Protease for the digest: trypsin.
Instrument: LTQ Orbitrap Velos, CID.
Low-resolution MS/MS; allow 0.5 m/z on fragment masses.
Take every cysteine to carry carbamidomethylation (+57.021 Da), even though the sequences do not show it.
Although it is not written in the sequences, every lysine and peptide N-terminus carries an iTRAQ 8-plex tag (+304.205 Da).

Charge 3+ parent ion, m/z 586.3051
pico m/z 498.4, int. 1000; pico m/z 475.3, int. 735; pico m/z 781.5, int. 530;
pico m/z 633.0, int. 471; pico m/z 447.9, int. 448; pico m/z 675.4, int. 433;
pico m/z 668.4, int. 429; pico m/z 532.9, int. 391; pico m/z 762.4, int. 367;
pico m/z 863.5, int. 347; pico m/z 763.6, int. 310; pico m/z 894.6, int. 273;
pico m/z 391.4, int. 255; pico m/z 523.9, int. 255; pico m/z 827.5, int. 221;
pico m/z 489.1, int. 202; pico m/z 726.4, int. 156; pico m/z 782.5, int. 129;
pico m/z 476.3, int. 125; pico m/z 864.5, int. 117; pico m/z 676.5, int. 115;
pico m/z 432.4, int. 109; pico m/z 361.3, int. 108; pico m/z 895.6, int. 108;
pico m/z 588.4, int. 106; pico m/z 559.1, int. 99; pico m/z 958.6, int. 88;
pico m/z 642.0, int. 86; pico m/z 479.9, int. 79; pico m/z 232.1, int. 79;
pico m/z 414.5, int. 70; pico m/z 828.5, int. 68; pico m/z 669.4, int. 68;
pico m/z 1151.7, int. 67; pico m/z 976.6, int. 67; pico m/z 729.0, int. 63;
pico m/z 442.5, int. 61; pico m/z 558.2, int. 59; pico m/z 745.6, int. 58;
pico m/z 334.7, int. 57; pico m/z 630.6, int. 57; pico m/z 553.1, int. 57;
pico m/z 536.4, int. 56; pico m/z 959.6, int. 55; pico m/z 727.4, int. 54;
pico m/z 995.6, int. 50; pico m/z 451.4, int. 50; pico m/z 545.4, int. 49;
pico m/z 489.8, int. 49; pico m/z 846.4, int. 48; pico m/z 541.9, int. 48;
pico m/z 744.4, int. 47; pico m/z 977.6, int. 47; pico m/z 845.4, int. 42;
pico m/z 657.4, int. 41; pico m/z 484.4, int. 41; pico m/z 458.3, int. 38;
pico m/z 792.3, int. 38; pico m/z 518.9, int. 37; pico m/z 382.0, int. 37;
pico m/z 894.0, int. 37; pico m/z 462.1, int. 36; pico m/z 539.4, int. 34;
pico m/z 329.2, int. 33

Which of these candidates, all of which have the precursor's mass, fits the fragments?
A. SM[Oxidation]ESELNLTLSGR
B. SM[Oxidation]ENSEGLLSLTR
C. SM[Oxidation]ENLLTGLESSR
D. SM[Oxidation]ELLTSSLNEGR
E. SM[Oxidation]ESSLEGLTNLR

D, which is SM[Oxidation]ELLTSSLNEGR.

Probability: 0.99
What each peak is:
498.4	b6²⁺
475.3	y4
781.5	b4
633.0	b9-H2O²⁺
447.9	b5²⁺
675.4	y6
668.4	b3
532.9	b7-H2O²⁺
762.4	y7
863.5	y8
894.6	b5
391.4	b4²⁺
489.1	y9²⁺
782.5	b4 iso1
476.3	y4 iso1
864.5	y8 iso1
676.5	y6 iso1
432.4	y8²⁺
361.3	y3
895.6	b5 iso1
588.4	y5
958.6	y9-H2O
642.0	b9²⁺
232.1	y2
669.4	b3 iso1
1151.7	b8-H2O
976.6	y9
995.6	b6
545.4	y10²⁺
846.4	y8-NH3
541.9	b7²⁺
744.4	y7-H2O
845.4	y8-H2O
657.4	y6-H2O
458.3	y4-NH3
382.0	y7²⁺
539.4	b2